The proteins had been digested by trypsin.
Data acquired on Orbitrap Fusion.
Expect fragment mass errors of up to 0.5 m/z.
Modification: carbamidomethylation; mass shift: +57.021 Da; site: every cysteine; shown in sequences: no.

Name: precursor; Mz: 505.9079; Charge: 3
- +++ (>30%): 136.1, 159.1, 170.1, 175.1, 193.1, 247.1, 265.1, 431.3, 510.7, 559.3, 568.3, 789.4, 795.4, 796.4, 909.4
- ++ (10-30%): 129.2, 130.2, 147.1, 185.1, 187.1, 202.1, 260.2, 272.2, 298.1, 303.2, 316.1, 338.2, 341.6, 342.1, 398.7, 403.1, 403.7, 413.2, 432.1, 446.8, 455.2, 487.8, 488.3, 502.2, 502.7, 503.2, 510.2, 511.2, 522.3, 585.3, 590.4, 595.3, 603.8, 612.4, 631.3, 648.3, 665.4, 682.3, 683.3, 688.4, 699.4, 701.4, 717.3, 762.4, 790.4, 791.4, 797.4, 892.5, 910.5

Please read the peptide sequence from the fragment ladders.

The precursor is at m/z 505.9079, its charge is 3+, and its neutral mass is 1514.702 Da.

For the y series, read from the C-terminus and start from water plus a proton (19.018):
y1 175.1: +156.1 = R
y2 303.2: +128.1 = K/Q
y3 431.3: +128.1 = K/Q
y4 568.3: +137.0 = H
y5 682.3: +114.0 = N
y6 795.4: +113.1 = L/I
y7 909.4: +114.0 = N
Intact peptide (MH+) less the final y ion: 606.3 = an unread stretch

Result: [606.3]NLNH(K/Q)(K/Q)R, incomplete where a mass is shown. I and L are not distinguished.

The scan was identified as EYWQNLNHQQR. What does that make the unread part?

606.3 Da is EYWQ, whose residues add up to 606.244.
Calculated mass 1514.701 Da; observed 1514.702 Da.

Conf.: firm, 99%
Identified fragments:
- y1, 175.1
- y2, 303.2
- y3, 431.3
- y4, 568.3
- y5, 682.3
- y5²⁺, 341.6
- y6, 795.4
- y7, 909.4
- y7²⁺, 455.2
- y9²⁺, 612.4
- y3-H2O, 413.2
- y5-NH3, 665.4
- y7-NH3, 892.5
- a2, 265.1
- imm(Y), 136.1
- imm(W), 159.1
- y3+i, 432.1
- y7+i, 910.5